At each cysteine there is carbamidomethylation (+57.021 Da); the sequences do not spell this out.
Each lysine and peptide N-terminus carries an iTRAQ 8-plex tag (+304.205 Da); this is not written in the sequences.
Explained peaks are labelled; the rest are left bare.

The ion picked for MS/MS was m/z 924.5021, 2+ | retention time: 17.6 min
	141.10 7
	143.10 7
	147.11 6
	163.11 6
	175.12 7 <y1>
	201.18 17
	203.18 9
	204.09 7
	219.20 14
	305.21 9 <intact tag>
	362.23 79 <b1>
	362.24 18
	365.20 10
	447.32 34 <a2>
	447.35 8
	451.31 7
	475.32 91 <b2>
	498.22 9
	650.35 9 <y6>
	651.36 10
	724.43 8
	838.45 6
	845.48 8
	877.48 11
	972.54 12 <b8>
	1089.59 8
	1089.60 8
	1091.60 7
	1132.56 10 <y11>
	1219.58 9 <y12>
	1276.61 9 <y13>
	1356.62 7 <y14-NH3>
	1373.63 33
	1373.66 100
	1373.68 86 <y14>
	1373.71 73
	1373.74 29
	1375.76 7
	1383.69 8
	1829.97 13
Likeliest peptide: GIPGSGAQPEFSAGIR
ID confidence: fairly high, 90%
Molecular formula: C74[13C]7H130N23[15N]O25
Theoretical neutral mass: 1846.9844 Da
Error: +2.8 ppm
Share of listed intensity explained: 44%
Bond coverage: 8 of 15
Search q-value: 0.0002
Residues whose order the peaks leave open: G6-Q8, P9-E10, F11-I15

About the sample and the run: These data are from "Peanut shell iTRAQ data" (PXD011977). Sampled organism(s): Arachis hypogaea. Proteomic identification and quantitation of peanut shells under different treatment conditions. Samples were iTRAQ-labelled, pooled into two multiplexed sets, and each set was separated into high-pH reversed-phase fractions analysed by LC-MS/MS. The sample: run type: fraction series; material: shell; extract: high-pH reversed-phase peptide fraction; itraq channels: mixed treatment conditions. The digest was prepared with trypsin. Data were collected on TripleTOF 5600.